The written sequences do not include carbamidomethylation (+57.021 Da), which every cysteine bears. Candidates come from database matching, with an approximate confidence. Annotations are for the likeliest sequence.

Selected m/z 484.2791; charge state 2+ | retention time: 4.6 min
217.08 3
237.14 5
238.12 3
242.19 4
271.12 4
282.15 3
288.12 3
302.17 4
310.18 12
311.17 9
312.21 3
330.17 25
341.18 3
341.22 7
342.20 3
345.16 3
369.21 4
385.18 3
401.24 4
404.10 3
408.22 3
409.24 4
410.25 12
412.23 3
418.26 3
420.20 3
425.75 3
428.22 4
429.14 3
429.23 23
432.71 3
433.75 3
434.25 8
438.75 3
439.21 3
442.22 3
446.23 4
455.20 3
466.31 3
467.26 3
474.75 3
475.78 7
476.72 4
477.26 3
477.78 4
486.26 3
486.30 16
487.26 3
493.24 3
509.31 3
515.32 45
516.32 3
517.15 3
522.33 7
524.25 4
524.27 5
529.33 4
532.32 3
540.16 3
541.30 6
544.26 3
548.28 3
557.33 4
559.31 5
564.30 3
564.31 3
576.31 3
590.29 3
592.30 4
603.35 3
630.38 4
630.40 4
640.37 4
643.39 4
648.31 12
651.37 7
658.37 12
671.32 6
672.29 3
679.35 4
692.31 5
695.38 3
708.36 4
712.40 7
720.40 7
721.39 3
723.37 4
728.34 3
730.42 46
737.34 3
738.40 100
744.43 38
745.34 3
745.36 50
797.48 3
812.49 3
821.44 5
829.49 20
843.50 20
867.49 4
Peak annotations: 310.18 [y2], 330.17 [int(SEI)], 342.20 [int(EIV)], 409.24 [y3], 428.22 [b4-H2O], 429.23 [int(SEIV)], 433.75 [y7++], 446.23 [b4], 522.33 [y4], 541.30 [b5-H2O], 559.31 [b5], 630.38 [a6], 640.37 [b6-H2O], 651.37 [y5], 658.37 [b6], 720.40 [y6-H2O], 738.40 [y6], 821.44 [b7]
Peptide: TKSEIVYK (very high)
Mods: none
Monoisotopic mass: 966.5386 Da
Error: +5.2 ppm
Matched intensity: 31%
Cleavages seen: 7 of 7
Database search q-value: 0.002
Measured neutral mass: 966.544 Da

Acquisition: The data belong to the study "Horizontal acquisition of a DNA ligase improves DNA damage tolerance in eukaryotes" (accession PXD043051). Taxon: Adineta vaga. The sample: material: whole animal soluble protein extract. Digested with trypsin. The peptides were measured on timsTOF Pro.